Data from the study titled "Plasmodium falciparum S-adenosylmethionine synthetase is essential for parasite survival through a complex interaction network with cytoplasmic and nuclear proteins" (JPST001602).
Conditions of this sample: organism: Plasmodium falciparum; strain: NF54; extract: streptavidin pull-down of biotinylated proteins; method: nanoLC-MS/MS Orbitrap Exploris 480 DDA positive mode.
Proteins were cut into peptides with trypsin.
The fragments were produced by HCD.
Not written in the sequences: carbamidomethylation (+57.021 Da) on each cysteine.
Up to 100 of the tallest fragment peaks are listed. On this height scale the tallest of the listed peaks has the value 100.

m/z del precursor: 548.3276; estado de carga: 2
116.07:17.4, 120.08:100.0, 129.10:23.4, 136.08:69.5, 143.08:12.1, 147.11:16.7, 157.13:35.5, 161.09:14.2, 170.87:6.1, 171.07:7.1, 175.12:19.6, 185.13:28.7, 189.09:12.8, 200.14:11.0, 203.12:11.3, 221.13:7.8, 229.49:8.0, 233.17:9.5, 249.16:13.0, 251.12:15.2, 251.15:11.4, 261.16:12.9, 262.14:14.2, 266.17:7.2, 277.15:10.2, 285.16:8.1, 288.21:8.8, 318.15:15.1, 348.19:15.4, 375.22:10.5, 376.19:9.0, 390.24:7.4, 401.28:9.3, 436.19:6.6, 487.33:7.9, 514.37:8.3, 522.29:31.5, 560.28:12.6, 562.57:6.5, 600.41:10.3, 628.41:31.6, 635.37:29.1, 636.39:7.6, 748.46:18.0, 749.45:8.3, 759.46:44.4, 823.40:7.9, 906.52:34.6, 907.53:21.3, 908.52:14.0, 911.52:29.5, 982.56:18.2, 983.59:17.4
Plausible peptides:
* IAYLIFLDK 0.99
Modifications: none
Chemical formula: C55H86N10O13
Monoisotopic mass: 1094.6376 Da
Precursor error: +2.8 ppm
Explained intensity: 52%
Observed mass: 1094.641 Da
Assigned peaks: imm F 120.08 | y1-18 129.10 | imm Y 136.08 | y1 147.11 | a2 157.13 | b2 185.13 | IF-28 internal 233.17 | YL-28 internal 249.16 | IF internal 261.16 | y2 262.14 | YL internal 277.15 | b3 348.19 | y3 375.22 | LIFL internal 487.33 | y4 522.29 | y5 635.37 | y6 748.46 | y7 911.52 | y8 982.56
Further peaks fit a co-eluting peptide: STFMNLLLR [z=2] - y1 175.12 | b2 189.09 | y2 288.21 | y3 401.28 | y4 514.37 | y5 628.41 | y6 759.46